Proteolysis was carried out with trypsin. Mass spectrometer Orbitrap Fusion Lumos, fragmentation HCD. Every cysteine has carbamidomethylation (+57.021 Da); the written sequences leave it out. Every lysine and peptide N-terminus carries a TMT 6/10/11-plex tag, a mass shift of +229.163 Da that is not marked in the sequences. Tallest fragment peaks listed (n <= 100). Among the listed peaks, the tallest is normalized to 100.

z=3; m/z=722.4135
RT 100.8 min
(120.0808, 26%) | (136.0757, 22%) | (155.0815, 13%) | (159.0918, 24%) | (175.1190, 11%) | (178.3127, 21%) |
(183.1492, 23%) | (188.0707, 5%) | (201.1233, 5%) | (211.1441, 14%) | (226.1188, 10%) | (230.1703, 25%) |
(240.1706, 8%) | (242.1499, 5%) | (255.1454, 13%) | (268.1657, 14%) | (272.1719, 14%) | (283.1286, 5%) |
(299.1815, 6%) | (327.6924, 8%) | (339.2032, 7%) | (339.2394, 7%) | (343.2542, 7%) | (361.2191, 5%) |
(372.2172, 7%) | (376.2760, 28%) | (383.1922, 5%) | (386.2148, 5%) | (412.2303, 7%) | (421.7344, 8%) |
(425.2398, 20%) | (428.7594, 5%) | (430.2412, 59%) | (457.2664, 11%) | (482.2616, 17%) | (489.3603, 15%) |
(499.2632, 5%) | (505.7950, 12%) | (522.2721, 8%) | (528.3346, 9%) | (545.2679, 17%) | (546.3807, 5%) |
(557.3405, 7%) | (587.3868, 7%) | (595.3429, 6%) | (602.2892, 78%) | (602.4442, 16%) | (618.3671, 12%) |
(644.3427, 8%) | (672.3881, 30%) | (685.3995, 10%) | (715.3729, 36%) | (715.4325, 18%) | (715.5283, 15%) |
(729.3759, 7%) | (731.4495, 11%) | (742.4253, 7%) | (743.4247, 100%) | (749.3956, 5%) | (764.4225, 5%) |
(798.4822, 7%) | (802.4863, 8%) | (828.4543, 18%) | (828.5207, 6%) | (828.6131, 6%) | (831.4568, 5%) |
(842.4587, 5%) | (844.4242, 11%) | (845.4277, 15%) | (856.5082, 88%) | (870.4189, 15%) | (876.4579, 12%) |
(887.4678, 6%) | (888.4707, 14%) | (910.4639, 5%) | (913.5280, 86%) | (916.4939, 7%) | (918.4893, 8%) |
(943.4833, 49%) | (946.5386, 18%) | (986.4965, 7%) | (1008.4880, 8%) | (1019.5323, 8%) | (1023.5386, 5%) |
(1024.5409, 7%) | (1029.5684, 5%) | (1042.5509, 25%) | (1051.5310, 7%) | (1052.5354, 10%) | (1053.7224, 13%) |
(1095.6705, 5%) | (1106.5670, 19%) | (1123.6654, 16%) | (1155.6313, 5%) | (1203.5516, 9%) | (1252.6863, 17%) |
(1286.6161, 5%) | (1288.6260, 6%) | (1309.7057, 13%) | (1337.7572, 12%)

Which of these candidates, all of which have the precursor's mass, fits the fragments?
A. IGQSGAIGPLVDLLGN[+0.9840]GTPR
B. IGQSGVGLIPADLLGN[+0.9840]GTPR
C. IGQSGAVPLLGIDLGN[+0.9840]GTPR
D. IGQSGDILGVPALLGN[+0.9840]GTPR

Choose A, IGQSGAIGPLVDLLGN[+0.9840]GTPR.

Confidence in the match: very high
Interpreted peaks: 155.0815 [int(GP)], 175.1190 [y1], 183.1492 [int(PL-CO)], 211.1441 [int(PL)], 230.1703 [cleaved tag], 242.1499 [int(GAI)], 255.1454 [y2-NH3], 268.1657 [int(IGP)], 272.1719 [y2], 339.2032 [int(AIGP)], 343.2542 [b1], 412.2303 [y4-H2O], 425.2398 [int(PLVD)], 430.2412 [y4], 528.3346 [b3], 545.2679 [y5], 602.2892 [y6], 672.3881 [b5], 715.3729 [y7], 715.4325 [a6], 743.4247 [b6], 828.4543 [y8], 856.5082 [b7], 913.5280 [b8], 943.4833 [y9], 1024.5409 [y10-H2O], 1042.5509 [y10], 1095.6705 [a10], 1123.6654 [b10], 1155.6313 [y11], 1252.6863 [y12], 1309.7057 [y13], 1337.7572 [b12]